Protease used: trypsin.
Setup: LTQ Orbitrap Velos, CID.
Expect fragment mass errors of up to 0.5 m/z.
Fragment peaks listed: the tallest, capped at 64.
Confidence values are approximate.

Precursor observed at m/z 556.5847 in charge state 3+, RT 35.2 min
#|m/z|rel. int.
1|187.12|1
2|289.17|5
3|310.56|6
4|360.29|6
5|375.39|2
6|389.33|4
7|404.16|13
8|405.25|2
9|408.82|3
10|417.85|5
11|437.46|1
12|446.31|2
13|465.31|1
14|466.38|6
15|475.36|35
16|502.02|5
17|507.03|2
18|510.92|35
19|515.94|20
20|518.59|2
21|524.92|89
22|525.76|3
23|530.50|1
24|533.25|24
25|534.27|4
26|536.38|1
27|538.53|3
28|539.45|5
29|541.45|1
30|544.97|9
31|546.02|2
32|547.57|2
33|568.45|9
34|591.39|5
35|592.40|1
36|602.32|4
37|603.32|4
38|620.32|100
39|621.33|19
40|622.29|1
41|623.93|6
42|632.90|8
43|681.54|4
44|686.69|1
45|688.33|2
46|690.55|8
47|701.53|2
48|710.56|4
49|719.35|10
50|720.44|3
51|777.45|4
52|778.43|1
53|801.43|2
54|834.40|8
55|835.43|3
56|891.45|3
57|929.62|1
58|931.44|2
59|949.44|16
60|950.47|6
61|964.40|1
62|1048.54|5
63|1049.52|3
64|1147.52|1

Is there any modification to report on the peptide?
Yes, namely acetylation on the N-terminus and propionamide on C7.

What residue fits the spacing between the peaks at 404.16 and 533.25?
Delta = 129.09; match: glutamate (E) (residue mass 129.04).

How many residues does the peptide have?
Residues: 14.

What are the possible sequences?
[+42.0106]-MGATEAC[+71.0371]LMNEEKK
Confidence: confident, 99%
Runners-up: nothing close

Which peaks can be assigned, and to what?
y3 = 404.16, y4 = 533.25, y7 = 891.45, y12(2+) = 719.35, b6 = 603.32, b7 = 777.45, b7(2+) = 389.33, b9(2+) = 510.92, b10(2+) = 568.45, b11(2+) = 632.90, b11-H2O(2+) = 623.93, y3 iso1 = 405.25, y4 iso1 = 534.27

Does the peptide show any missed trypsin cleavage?
Missed after K13; count 1.

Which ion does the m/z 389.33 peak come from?
You are looking at b7(2+) at m/z 389.33, which corresponds to the first 7 residues (MGATEAC), charge 2+.

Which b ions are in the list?
b6, b7, b9, b10 and b11.